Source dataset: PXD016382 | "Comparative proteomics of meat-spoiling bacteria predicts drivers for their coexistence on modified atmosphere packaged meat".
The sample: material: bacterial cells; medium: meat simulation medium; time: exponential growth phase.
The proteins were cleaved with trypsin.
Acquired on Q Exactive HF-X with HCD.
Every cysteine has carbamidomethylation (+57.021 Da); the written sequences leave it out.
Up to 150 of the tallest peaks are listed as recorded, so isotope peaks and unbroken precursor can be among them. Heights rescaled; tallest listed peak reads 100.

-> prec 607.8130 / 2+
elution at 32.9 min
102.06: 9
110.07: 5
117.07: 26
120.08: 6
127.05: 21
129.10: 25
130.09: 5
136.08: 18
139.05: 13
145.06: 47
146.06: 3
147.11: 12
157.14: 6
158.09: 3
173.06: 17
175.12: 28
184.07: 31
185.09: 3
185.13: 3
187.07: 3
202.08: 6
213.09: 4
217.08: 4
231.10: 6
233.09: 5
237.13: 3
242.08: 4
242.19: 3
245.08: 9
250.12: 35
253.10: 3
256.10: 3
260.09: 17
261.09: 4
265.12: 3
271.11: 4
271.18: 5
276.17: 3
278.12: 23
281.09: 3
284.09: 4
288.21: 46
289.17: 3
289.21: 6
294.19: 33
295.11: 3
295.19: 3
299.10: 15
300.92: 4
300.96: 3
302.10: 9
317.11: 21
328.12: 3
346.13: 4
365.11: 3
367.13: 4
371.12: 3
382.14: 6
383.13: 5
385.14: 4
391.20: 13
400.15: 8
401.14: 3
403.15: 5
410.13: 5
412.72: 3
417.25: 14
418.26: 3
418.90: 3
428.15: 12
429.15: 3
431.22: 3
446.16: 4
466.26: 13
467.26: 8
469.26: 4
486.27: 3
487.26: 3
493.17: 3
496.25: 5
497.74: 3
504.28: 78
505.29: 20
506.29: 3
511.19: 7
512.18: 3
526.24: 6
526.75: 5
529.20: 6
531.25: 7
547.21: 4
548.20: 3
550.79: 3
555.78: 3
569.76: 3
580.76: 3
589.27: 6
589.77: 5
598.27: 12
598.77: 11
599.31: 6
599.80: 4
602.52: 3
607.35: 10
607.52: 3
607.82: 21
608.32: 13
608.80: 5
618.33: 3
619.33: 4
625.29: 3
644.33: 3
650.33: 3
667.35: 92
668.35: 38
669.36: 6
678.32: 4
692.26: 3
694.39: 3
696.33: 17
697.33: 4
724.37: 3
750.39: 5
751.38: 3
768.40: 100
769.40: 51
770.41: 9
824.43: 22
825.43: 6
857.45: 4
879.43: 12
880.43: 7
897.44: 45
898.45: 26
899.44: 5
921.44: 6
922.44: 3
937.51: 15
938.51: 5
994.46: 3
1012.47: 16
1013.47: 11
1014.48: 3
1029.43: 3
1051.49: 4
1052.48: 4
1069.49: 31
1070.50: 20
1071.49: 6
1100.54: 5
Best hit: NYIKAESDFK [confident, 99%]
Formula: C55H83N13O18
Precursor error: +11.1 ppm
Protein: Lipoprotein (CKN69_07230, A0A7Z8CYJ7)
Explained peaks: imm E at 102.06; imm F at 120.08; y1-H2O+ at 129.10; y1-NH3+ at 130.09; imm Y at 136.08; y1+ at 147.11; a2+ at 250.12; y2-H2O+ at 276.17; b2+ at 278.12; y2+ at 294.19; y2+ M+1 at 295.19; b3+ at 391.20; y7++ at 412.72; y8++ at 469.26; y4+ at 496.25; b9-NH3++ at 526.24; b9-NH3++ M+1 at 526.75; y9++ at 550.79; p-NH3++ at 599.31; p++ at 607.82; p++ M+1 at 608.32; y5+ at 625.29; y6-H2O+ at 678.32; y6+ at 696.33; y7+ at 824.43; y7+ M+1 at 825.43; b8+ at 921.44; b8+ M+1 at 922.44; y8+ at 937.51; y8+ M+1 at 938.51; b9-NH3+ at 1051.49; b9-NH3+ M+1 at 1052.48